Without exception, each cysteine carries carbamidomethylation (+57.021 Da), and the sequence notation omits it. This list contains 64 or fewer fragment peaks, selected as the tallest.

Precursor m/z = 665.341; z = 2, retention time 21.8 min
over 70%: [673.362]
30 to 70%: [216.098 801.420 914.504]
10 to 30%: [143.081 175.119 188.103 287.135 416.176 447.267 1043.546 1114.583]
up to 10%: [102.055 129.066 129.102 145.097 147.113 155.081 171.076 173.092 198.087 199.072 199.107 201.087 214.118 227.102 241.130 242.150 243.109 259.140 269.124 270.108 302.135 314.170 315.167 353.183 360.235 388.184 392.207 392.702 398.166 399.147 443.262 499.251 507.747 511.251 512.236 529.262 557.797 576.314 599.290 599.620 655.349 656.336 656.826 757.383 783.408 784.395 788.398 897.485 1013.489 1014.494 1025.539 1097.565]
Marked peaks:
102.06 imm. E
145.10 int TA-CO
155.08 int TA-H2O
173.09 int TA
175.12 y1
188.10 a2
198.09 b2-H2O
199.07 b2-NH3
199.11 int PE-CO
201.09 int AE
216.10 b2
227.10 int PE
242.15 int LQ
259.14 a3
269.12 b3-H2O
270.11 b3-NH3
287.14 b3
302.14 int TAE
314.17 int AEL
360.24 y3
388.18 a4
392.21 y7-H2O^2+
392.70 y7-NH3^2+
398.17 b4-H2O
399.15 b4-NH3
416.18 b4
447.27 y4
499.25 int PESGK
511.25 b5-H2O
512.24 b5-NH3
529.26 b5
557.80 y10^2+
576.31 y5
655.35 y6-H2O
656.34 precursor-H2O^2+
656.83 precursor-NH3^2+
673.36 y6
783.41 y7-H2O
784.40 y7-NH3
801.42 y7
897.49 y8-NH3
914.50 y8
1025.54 y9-H2O
1043.55 y9
1097.57 y10-NH3
1114.58 y10
Best match: NTAELQPESGKR
ID confidence: 0.99
PTMs: none; Monoisotopic mass: 1328.6684 Da; Explained intensity: 86%; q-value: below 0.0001; From protein: Protein phosphatase 1G (PPM1G, O15355); Residues: 509-520; Residues the ladder does not order: N1-T2, G10-K11
Further peaks fit a co-eluting peptide: AAATPESQEPQAK [z=2] - b2 143.08, y1 147.11, b3 214.12, b4 315.17, y4 443.26, y9 1013.49

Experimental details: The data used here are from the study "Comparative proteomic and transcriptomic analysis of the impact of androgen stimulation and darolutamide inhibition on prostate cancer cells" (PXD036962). Organism of origin: Homo sapiens. Experimental condition: strain: VCaP; material: prostate cancer cell line. The digestion used trypsin. Acquisition: HCD on Q Exactive Plus.